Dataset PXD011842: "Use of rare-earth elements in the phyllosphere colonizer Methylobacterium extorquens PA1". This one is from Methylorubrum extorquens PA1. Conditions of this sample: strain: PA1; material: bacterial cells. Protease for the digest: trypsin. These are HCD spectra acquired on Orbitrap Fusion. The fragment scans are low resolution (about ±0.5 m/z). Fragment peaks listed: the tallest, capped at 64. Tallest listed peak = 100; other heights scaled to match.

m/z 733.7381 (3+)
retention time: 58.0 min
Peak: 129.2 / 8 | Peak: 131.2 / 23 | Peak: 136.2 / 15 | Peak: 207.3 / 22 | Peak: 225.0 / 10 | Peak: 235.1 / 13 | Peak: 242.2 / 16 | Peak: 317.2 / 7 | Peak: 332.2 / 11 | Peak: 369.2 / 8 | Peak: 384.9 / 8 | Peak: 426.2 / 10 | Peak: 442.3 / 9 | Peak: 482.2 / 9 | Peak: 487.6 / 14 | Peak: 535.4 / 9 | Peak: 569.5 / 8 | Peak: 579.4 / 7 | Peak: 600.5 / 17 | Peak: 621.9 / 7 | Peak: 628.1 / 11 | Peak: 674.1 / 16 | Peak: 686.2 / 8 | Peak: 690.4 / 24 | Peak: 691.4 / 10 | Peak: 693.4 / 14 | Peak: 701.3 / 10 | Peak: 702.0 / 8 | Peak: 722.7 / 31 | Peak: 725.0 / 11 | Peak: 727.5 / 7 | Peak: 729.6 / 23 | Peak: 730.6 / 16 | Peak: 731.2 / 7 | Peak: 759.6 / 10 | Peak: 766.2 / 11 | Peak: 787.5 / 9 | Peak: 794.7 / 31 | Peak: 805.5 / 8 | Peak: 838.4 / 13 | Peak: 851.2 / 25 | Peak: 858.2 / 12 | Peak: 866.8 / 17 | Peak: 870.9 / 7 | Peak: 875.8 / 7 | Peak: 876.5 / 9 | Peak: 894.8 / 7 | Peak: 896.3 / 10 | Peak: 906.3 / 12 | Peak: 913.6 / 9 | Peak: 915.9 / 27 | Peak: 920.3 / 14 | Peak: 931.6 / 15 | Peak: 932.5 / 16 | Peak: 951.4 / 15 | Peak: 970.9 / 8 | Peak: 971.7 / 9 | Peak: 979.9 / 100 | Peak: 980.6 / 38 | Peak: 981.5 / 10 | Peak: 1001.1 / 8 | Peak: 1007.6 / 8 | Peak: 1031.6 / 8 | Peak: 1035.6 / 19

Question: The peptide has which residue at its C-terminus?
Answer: Lysine (K)

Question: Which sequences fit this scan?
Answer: LQGAEIAMINKVPMRADTLK
Certainty: 0.99
Also possible: none

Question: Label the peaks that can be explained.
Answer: 979.9 y18++, 794.7 y14++, 915.9 y16++, 851.2 y15++, 242.2 b2 or y2-H2O, 951.4 y17++, 931.6 y8, 920.3 b17++, 693.4 y12++, 482.2 b5-NH3, 129.2 y1-H2O

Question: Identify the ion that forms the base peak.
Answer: The annotation at m/z 979.9 is y18++, which stands for the last 18 residues (GAEIAMINKVPMRADTLK), charge 2+.

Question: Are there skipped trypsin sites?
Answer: 2, namely after K11 and R15.